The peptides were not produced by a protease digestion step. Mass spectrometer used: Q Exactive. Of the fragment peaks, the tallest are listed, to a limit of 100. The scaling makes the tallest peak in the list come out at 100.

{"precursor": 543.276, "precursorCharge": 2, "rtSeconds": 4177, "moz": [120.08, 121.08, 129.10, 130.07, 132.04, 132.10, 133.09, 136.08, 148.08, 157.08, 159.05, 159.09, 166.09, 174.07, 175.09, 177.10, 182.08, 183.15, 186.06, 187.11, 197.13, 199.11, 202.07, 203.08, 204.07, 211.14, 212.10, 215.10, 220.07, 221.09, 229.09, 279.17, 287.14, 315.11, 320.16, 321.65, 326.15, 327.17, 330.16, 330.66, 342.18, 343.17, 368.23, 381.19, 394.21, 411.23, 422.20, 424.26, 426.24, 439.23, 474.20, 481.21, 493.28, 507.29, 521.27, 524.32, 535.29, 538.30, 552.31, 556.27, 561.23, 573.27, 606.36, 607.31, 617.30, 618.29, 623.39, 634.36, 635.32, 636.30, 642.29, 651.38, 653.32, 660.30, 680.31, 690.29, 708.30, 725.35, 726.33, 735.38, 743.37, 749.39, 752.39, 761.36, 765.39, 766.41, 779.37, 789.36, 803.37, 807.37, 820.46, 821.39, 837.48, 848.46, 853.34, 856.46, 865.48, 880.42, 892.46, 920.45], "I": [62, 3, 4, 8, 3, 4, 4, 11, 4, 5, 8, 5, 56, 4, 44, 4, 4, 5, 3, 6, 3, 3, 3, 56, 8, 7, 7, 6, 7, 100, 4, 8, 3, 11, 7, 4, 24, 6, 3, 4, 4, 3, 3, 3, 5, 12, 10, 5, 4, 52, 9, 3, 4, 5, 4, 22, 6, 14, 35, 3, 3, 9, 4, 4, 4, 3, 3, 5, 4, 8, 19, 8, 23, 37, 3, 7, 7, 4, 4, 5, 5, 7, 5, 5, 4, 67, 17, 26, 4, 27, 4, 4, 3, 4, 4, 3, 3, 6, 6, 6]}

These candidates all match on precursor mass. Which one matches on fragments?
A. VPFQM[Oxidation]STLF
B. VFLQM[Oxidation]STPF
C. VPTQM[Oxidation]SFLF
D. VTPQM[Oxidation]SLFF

Select C (VPTQM[Oxidation]SFLF). The matched b and y ions number 5 for A, 3 for B, 8 for C and 5 for D.

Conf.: 0.99
Peak identities:
m/z 148.08: y1-H2O
m/z 166.09: y1
m/z 197.13: b2
m/z 279.17: y2
m/z 426.24: b4
m/z 573.27: b5
m/z 642.29: b6-H2O
m/z 660.30: b6
m/z 743.37: b7-CH4SO
m/z 779.37: a7
m/z 789.36: b7-H2O
m/z 807.37: b7
m/z 856.46: b8-CH4SO
m/z 892.46: a8
m/z 920.45: b8